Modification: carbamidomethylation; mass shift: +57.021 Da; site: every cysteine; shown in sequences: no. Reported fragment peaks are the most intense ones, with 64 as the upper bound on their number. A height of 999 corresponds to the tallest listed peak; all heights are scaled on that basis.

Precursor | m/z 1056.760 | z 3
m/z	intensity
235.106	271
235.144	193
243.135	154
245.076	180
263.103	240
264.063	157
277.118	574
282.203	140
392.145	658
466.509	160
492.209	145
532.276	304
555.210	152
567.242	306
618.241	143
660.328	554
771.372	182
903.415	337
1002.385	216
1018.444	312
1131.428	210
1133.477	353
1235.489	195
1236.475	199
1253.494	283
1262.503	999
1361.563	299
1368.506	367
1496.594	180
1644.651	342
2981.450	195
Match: EGGPPEDDNENVDFEYVEDDNEQRDEL, 90%
Theoretical neutral mass: 3167.2599 Da
Explained intensity: 81%
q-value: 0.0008
Protein: JmjC domain-containing protein (TRIADDRAFT_63974, B3RX21)
Order taken from the database: E1-E6, D7-V12, F14-E15, N21-E22, R24-L27
Explained peaks:
y(4)	532.276
y(5) +Q	660.328
y(7) +NE	903.415
y(8) +D	1018.444
y(9) +D	1133.477
y(10) +E	1262.503
y(11) +V	1361.563
b(6)	567.242
b(12)	1253.494
b(13) +D	1368.506
b(15) +FE	1644.651
y(2)-18	243.135
y(6)-18	771.372
b(12)-18	1235.489
b(12)-17	1236.475
internal DF-28	235.106
internal ED	245.076
internal DF	263.103
internal FE	277.118
internal DFE	392.145
internal DFEY	555.210

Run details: The sample comes from Trichoplax sp. H2. Proteolysis: trypsin. The mass spectrometer used was Q Exactive, with HCD as the fragmentation method.